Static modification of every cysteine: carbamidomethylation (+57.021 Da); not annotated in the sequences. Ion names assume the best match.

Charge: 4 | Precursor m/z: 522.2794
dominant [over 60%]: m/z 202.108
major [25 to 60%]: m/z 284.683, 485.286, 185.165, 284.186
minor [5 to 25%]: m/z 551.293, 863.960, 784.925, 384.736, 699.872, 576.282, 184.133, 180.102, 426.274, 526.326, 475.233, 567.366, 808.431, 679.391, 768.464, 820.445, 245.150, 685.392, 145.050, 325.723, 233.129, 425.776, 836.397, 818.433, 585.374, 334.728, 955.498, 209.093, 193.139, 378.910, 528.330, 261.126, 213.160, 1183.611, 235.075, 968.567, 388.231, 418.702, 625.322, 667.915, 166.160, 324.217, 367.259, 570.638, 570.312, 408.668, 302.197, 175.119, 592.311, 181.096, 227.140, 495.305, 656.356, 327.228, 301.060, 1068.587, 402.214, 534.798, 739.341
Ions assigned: 175.119 (y1) | 185.165 (a2) | 213.160 (b2) | 388.231 (y3) | 534.798 (y8²⁺) | 551.293 (y4) | 592.311 (y9²⁺) | 625.322 (y16³⁺) | 656.356 (y10²⁺) | 679.391 (y5) | 699.872 (y11²⁺) | 784.925 (y13²⁺) | 808.431 (y6) | 820.445 (y14²⁺) | 863.960 (y15²⁺) | 955.498 (y7) | 1068.587 (y8) | 1183.611 (y9)
Candidate sequences:
1) VLM(ox)SAGLSKDLFEKYNVR [secure, 99%]
Modifications: oxidation on M3
Formula: C93H152N24O28S
Theoretical neutral mass: 2085.0929 Da
Mass error: -2.1 ppm
Intensity explained: 27%
Bond coverage: 14 of 17
Protein match: 50S ribosomal protein L24, chloroplastic (Esi_0091_0005, D7G8N0)
Observed mass: 2085.088 Da

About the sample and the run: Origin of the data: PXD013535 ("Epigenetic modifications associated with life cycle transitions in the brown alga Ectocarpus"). Species: Ectocarpus siliculosus. Sample details: strain: Ec32; material: histones from isolated nuclei; extract: acid-extracted histones, SDS-PAGE gel band, protease digest. The proteins underwent trypsin digestion. Instrument and fragmentation method: Q Exactive HF-X, HCD.